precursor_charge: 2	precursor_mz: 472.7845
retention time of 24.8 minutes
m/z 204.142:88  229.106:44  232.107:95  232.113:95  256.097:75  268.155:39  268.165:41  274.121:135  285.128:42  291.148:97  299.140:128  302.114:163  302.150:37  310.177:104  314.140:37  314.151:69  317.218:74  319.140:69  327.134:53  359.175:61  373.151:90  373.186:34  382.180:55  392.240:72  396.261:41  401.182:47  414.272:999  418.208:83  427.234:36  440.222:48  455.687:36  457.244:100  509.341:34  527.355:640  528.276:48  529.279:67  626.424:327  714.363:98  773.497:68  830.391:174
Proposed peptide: [+57.0215]-NFVLPIGK, moderate
Neutral mass: 943.554 Da
Fragment assignments: y4 at 414.272, y5 at 527.355, y6 at 626.424, b2-17 at 302.114, a2 at 291.148, b3 at 418.208, y3 at 317.218, b2 at 319.140, y7 at 773.497, b3-17 at 401.182, internal PIG at 268.165, y4-18 at 396.261

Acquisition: Digested with trypsin. The peptides were measured on timsTOF Pro.